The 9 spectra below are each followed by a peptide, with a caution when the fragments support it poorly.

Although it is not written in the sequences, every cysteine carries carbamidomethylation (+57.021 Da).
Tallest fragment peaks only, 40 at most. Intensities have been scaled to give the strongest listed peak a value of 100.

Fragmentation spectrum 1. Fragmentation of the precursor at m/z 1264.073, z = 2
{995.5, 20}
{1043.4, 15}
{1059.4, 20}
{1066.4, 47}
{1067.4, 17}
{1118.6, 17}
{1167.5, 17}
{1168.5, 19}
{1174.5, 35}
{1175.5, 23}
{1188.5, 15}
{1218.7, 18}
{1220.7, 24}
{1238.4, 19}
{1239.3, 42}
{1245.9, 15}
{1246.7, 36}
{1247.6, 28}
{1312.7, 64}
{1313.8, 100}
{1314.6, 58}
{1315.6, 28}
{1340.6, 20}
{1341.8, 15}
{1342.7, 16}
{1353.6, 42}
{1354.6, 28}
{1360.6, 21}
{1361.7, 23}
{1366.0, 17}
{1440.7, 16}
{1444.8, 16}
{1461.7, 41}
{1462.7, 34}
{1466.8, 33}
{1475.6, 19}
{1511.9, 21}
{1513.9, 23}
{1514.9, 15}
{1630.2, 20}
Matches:
1. ASDESELESLLDATAYE(+14.02)ALLEDE [0.10]
2. ASDESELESLLDATAYEALLE(+14.02)DE [0.10]
3. ASDESELESLLDATAYEALLEDE(+14.02) [0.10]
The site of the modification is ambiguous.
Precursor neutral mass: 2526.131 Da
Fragment assignments (first sequence): [(995.5, "y8"), (1043.4, "b10-H2O"), (1066.4, "y9"), (1067.4, "y9 M+1"), (1167.5, "y10"), (1174.5, "b11"), (1175.5, "b11 M+1"), (1238.4, "y11"), (1353.6, "y12"), (1354.6, "y12 M+1"), (1360.6, "b13"), (1461.7, "b14"), (1462.7, "b14 M+1"), (1466.8, "y13")]

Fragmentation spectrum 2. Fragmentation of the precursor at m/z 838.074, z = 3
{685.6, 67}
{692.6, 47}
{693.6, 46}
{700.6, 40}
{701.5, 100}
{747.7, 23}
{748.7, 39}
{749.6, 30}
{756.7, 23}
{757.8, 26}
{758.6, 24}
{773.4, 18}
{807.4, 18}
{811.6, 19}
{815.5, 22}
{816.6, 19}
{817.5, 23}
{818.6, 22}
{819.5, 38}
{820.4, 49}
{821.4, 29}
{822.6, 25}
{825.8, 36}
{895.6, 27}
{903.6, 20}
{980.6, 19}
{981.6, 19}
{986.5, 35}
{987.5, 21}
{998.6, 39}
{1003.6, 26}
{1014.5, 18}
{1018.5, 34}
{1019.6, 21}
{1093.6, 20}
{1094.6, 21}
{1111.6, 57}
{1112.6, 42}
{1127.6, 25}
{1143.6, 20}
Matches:
1. QEYTSLLYIPSQAPW(+31.99)DLWNR [0.20]
2. QEYTSLLYIPSQAPWDLW(+31.99)NR [0.15]
The site of the modification is ambiguous.
Precursor neutral mass: 2511.200 Da
Fragment assignments (first sequence): [(701.5, "y11++"), (817.5, "b7-H2O"), (980.6, "b8-H2O"), (998.6, "b8"), (1018.5, "y7"), (1093.6, "b9-H2O"), (1094.6, "b9-NH3"), (1111.6, "b9")]

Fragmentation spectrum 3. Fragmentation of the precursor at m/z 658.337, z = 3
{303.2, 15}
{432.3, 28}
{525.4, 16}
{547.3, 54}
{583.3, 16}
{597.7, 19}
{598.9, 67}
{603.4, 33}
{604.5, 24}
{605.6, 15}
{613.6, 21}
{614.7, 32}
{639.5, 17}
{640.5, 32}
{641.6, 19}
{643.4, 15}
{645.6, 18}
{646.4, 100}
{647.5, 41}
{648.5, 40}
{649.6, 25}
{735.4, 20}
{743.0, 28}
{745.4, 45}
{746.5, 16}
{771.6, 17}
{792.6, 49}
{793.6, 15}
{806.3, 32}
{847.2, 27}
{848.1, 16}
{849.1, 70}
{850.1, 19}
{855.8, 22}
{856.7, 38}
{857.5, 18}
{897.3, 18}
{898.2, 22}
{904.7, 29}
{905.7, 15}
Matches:
1. YP(+15.99)IVRPQETQVVDEQR [0.85]
Bonds covered: 9 of 15 | Precursor neutral mass: 1971.989 Da | Order not fixed by the main ion series: Y1-P2, P6-Q10, Q15-R16
Fragment assignments: [(303.2, "y2"), (432.3, "y3"), (547.3, "y4"), (614.7, "b10++"), (645.6, "b5"), (646.4, "y5"), (647.5, "y5 M+1"), (743.0, "y12++"), (745.4, "y6"), (746.5, "y6 M+1"), (771.6, "b13++"), (792.6, "y13++"), (849.1, "y14++")]

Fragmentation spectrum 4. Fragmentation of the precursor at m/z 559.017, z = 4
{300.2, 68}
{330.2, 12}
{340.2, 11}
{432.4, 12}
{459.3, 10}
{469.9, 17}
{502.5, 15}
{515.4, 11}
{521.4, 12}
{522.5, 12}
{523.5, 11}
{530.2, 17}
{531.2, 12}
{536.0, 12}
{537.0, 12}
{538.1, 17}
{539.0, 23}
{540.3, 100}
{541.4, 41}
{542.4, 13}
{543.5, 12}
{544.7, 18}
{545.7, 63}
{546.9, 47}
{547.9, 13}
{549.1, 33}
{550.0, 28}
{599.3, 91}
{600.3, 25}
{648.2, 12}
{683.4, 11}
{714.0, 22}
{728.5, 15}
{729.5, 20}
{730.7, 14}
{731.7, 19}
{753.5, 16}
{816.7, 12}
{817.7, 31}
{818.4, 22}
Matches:
1. GQYGHVVIDM(+31.99)YPLEPGSNPK [0.35]
Precursor neutral mass: 2232.039 Da
Fragment assignments: [(300.2, "y6++"), (502.5, "y5"), (599.3, "y6"), (600.3, "y6 M+1"), (728.5, "y7"), (753.5, "b13++"), (817.7, "b14++")]

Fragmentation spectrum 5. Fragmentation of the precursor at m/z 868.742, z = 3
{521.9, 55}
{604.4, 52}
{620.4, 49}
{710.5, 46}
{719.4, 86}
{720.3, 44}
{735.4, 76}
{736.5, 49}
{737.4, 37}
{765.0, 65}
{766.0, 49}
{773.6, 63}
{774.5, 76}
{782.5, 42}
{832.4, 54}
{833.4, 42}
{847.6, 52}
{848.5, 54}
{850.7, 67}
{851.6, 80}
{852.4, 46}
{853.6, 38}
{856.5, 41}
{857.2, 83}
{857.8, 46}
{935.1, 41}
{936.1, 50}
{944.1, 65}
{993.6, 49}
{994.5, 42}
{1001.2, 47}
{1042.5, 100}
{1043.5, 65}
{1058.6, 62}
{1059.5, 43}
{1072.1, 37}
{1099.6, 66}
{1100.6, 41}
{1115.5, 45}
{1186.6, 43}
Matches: none found
Precursor neutral mass: 2603.204 Da

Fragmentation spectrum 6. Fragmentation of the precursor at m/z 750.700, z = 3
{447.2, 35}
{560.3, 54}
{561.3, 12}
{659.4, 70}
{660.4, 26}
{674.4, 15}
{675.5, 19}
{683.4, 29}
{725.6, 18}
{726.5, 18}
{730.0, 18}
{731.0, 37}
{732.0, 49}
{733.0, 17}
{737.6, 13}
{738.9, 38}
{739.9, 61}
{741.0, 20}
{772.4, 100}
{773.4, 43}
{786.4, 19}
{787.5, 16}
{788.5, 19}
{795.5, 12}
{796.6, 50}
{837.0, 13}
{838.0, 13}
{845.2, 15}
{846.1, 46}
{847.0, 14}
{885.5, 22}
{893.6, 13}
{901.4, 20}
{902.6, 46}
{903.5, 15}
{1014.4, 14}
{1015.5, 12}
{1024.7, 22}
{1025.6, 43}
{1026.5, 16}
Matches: unassigned
Precursor neutral mass: 2249.078 Da

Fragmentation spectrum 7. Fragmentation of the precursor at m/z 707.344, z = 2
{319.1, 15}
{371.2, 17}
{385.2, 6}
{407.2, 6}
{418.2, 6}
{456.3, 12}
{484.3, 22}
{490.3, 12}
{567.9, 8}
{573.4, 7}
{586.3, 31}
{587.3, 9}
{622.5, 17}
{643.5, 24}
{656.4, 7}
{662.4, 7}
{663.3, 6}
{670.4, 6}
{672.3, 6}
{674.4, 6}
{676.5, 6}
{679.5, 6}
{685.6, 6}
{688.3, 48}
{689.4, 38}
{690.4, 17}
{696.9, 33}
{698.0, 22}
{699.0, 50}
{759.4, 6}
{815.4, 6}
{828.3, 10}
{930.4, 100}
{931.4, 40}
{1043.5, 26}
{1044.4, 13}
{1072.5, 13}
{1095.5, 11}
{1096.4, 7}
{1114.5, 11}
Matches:
1. VAEAIN(+0.98)NDPAVGDK [0.90]
2. VAEAINN(+0.98)DPAVGDK [0.10]
The site of the modification is ambiguous.
Bonds covered: 8 of 13 | Precursor neutral mass: 1412.673 Da | Order not fixed by the main ion series: V1-A2, N7-D8, P9-A10, G12-K14
Fragment assignments (first sequence): [(319.1, "y3"), (371.2, "b4"), (418.2, "y4"), (456.3, "a5"), (484.3, "b5"), (586.3, "y6"), (587.3, "y6 M+1"), (622.5, "y12++"), (815.4, "y8"), (828.3, "b8"), (930.4, "y9"), (931.4, "y9 M+1"), (1043.5, "y10"), (1044.4, "y10 M+1"), (1095.5, "b11"), (1114.5, "y11")]

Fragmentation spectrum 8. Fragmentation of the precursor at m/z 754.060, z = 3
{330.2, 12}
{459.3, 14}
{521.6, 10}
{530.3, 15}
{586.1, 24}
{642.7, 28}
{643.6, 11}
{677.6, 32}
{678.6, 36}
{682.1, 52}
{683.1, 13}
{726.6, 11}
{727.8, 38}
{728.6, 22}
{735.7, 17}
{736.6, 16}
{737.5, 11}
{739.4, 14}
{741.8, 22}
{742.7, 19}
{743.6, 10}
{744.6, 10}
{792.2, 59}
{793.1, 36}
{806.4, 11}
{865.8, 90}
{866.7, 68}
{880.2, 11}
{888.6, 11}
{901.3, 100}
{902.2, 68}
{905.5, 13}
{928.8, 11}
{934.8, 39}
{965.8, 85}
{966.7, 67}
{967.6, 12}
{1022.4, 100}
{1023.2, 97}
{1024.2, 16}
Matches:
1. SELEAFEVALEN(+0.98)VRPTVEVK [0.85]
Bonds covered: 8 of 19 | Precursor neutral mass: 2259.158 Da | Order not fixed by the main ion series: S1-E2, L10-K20
Fragment assignments: [(330.2, "b3"), (459.3, "b4"), (530.3, "b5"), (642.7, "y11++"), (678.6, "y12++"), (682.1, "y18+++"), (727.8, "y13++"), (792.2, "y14++"), (806.4, "b7"), (865.8, "y15++"), (901.3, "y16++"), (905.5, "b8"), (965.8, "y17++"), (1022.4, "y18++")]

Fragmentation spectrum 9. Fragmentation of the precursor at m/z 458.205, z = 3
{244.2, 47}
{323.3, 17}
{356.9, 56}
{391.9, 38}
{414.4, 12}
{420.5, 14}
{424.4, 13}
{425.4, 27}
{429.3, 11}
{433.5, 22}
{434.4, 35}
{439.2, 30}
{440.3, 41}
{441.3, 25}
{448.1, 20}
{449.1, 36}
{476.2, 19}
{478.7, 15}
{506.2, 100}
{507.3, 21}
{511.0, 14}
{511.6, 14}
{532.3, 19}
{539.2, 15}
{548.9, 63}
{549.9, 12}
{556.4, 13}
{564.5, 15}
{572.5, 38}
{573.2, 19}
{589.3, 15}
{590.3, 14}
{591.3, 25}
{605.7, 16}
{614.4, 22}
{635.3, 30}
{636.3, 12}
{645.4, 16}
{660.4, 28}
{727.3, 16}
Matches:
1. GSW(+31.99)LDFEFDPK [0.85]
Bonds covered: 5 of 10 | Precursor neutral mass: 1371.593 Da | Order not fixed by the main ion series: G1-L4, F8-D9, P10-K11
Fragment assignments: [(244.2, "y2"), (391.9, "y6++"), (434.4, "b7++"), (449.1, "y7++"), (476.2, "b4"), (506.2, "y4"), (507.3, "y4 M+1"), (591.3, "b5"), (635.3, "y5"), (636.3, "y5 M+1")]

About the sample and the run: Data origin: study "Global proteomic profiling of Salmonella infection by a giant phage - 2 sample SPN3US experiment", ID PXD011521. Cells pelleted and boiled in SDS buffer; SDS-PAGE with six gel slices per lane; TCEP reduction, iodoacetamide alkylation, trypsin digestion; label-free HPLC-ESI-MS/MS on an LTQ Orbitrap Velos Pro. The protein sample was treated with trypsin for digestion. The instrument in this experiment was LTQ Orbitrap Velos. Expect fragment mass errors of up to 0.5 m/z.